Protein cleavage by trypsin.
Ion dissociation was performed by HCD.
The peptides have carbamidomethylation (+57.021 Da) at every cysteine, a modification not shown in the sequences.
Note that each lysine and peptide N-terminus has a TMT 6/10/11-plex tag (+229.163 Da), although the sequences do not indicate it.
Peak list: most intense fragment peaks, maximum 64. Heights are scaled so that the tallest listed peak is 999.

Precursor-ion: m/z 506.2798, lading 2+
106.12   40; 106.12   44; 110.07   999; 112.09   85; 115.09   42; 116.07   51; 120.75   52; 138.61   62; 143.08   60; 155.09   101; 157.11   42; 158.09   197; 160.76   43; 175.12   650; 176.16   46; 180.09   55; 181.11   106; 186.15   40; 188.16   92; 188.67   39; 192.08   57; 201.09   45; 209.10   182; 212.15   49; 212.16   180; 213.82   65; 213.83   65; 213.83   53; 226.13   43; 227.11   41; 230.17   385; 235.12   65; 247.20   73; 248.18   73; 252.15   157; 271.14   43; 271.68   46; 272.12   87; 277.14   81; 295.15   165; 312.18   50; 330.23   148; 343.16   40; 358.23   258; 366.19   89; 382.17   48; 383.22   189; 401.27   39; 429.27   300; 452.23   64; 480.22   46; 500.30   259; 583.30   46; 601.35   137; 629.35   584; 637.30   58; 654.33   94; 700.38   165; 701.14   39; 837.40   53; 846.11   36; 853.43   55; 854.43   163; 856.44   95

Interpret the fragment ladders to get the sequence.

Neutral mass 1010.545 Da (precursor m/z 506.2798, 2+).

The y series is read from the C-terminus and starts from water plus a proton (19.018):
y1 175.12: +156.10 = R
y2 312.18: +137.06 = H
y3 383.22: +71.04 = A
y5 583.30: +200.08 = a gap that fits A + E (order open)
y6 654.33: +71.03 = A
What is left from the last y ion to MH+: 357.22 = Q with the terminal +229.16

b-ion series, N-terminus onward, starting at 1.007 (a proton):
b1 358.23: +357.22 = Q with the terminal +229.16
b2 429.27: +71.04 = A
b3 500.30: +71.03 = A
b4 629.35: +129.05 = E
b5 700.38: +71.03 = A
Mass difference, last b ion to MH+ minus H2O: 293.16 = a gap that fits H + R (order open)

The peptide matched here is QAAEAHR; its mass is calculated as 1010.546 Da.

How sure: 0.99
Peak labels: 110.07 Imm-H, 112.09 Imm-R-NH3, 115.09 internal-AA-CO, 143.08 internal-AA, 157.11 y(1)-H2O, 158.09 y(1)-NH3, 175.12 y(1), 181.11 internal-AH-CO, 201.09 internal-AE, 209.10 internal-AH, 230.17 whole tag, 272.12 internal-AAE, 295.15 y(2)-NH3, 312.18 y(2), 330.23 a(1), 343.16 internal-AAEA, 358.23 b(1), 366.19 y(3)-NH3, 383.22 y(3), 401.27 a(2), 429.27 b(2), 500.30 b(3), 583.30 y(5), 601.35 a(4), 629.35 b(4), 637.30 y(6)-NH3, 654.33 y(6), 700.38 b(5)